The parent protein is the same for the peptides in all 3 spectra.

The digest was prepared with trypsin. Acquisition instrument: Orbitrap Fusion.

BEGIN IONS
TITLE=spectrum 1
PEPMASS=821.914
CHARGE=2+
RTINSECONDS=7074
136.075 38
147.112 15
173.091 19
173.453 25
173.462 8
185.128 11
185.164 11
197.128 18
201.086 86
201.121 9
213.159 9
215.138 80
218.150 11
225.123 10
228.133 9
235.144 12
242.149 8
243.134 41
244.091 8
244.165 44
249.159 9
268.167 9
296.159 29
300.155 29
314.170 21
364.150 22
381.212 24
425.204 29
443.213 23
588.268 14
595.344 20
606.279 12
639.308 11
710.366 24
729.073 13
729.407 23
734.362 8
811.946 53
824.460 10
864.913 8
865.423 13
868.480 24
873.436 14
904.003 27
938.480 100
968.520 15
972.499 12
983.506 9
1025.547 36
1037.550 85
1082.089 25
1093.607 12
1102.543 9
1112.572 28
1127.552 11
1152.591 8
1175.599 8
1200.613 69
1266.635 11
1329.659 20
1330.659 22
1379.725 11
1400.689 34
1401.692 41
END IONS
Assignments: 147.11 [y(1)]; 218.15 [y(2)]; 381.21 [y(3)]; 595.34 [y(5)]; 710.37 [y(6)]; 938.48 [y(8)]; 1037.55 [y(9)]; 1200.61 [y(10)]; 1329.66 [y(11)]; 1400.69 [y(12)]; 243.13 [b(2)]; 314.17 [b(3)]; 443.21 [b(4)]; 606.28 [b(5)]; 201.12 [y(2)-NH3]; 225.12 [b(2)-H2O]; 296.16 [b(3)-H2O]; 425.20 [b(4)-H2O]; 588.27 [b(5)-H2O]; 215.14 [a(2)]; 173.09 [internal AE-CO]; 185.13 [internal IA]; 201.09 [internal AE]; 364.15 [internal AEY]; 136.08 [imm. Y]; 1330.66 [y(11) M+1]; 1401.69 [y(12) M+1]
Top candidate: EIAEYVDLDTLYAK (secure)

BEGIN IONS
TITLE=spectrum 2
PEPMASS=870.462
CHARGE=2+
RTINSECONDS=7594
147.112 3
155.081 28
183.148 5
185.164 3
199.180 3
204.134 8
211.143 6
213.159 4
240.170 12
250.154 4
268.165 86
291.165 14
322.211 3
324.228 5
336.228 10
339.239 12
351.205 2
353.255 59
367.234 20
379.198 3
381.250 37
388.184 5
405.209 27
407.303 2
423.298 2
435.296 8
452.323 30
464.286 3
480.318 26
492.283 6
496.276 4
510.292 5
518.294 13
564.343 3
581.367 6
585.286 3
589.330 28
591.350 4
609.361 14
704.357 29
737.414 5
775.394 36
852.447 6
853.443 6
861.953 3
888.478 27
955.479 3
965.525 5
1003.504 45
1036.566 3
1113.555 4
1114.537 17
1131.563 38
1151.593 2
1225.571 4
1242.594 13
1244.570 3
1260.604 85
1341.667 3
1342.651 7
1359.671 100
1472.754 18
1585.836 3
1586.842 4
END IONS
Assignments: 147.11 [y(1)]; 204.13 [y(2)]; 291.17 [y(3)]; 405.21 [y(4)]; 518.29 [y(5)]; 589.33 [y(6)]; 704.36 [y(7)]; 775.39 [y(8)]; 888.48 [y(9)]; 1003.50 [y(10)]; 1131.56 [y(11)]; 1260.60 [y(12)]; 1359.67 [y(13)]; 1472.75 [y(14)]; 1585.84 [y(15)]; 155.08 [b(2)]; 268.17 [b(3)]; 381.25 [b(4)]; 480.32 [b(5)]; 609.36 [b(6)]; 737.41 [b(7)]; 852.45 [b(8)]; 965.53 [b(9)]; 1036.57 [b(10)]; 1151.59 [b(11)]; 388.18 [y(4)-NH3]; 379.20 [y(8)-H2O 2+]; 1113.56 [y(11)-H2O]; 1114.54 [y(11)-NH3]; 1242.59 [y(12)-H2O]; 1341.67 [y(13)-H2O]; 1342.65 [y(13)-NH3]; 250.15 [b(3)-H2O]; 591.35 [b(6)-H2O]; 240.17 [a(3)]; 353.26 [a(4)]; 452.32 [a(5)]; 581.37 [a(6)]; 861.95 [precursor-NH3 2+]; 183.15 [internal PL-CO]; 185.16 [internal IV-CO]; 211.14 [internal PL]; 213.16 [internal IV]; 324.23 [internal PLI]; 423.30 [internal PLIV]; 853.44 [b(8) M+1]; 1586.84 [y(15) M+1]
Top candidate: GPLIVEQDLADALNSGK (secure)

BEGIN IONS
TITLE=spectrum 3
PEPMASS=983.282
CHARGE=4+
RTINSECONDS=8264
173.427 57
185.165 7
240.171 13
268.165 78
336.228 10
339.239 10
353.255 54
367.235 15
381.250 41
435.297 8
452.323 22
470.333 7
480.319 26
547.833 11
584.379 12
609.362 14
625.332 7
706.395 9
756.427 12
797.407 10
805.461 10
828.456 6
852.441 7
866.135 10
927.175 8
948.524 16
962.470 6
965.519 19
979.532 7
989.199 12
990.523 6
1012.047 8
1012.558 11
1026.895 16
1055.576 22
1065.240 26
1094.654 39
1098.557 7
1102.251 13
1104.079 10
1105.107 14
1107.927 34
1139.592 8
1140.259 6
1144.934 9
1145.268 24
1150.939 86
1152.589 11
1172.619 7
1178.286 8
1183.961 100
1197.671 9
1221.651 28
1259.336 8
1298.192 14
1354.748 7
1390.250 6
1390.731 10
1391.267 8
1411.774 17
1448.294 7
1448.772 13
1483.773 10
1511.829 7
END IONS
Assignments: 470.33 [y(4)]; 584.38 [y(5)]; 756.43 [y(7)]; 1094.65 [y(10)]; 547.83 [y(10) 2+]; 1411.77 [y(13)]; 706.40 [y(13) 2+]; 805.46 [y(15) 2+]; 1012.05 [y(20) 2+]; 1055.58 [y(21) 2+]; 1105.11 [y(22) 2+]; 1197.67 [y(24) 2+]; 1298.19 [y(26) 2+]; 1354.75 [y(27) 2+]; 1390.25 [y(28) 2+]; 927.18 [y(28) 3+]; 989.20 [y(30) 3+]; 1026.90 [y(31) 3+]; 1065.24 [y(32) 3+]; 1107.93 [y(33) 3+]; 1150.94 [y(34) 3+]; 1183.96 [y(35) 3+]; 1221.65 [y(36) 3+]; 1259.34 [y(37) 3+]; 268.17 [b(3)]; 381.25 [b(4)]; 480.32 [b(5)]; 609.36 [b(6)]; 852.44 [b(8)]; 965.52 [b(9)]; 452.32 [y(4)-H2O]; 1152.59 [b(24)-NH3 2+]; 240.17 [a(3)]; 353.26 [a(4)]; 339.24 [internal PIK]; 625.33 [internal PIKGDN]
Top candidate: GPLIVEQDLADALNSGKVSGAGLDVVSTEPIKGDNPLLK (secure)

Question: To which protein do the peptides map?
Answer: D-2-hydroxyacid dehydrogenase (ABID13_002832, A0A3E2VS58, Enterocloster citroniae).

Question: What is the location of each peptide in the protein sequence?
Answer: EIAEYVDLDTLYAK (189-202), GPLIVEQDLADALNSGK (240-256), GPLIVEQDLADALNSGKVSGAGLDVVSTEPIKGDNPLLK (240-278).

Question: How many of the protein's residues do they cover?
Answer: They cover 53 of 320 residues (17%).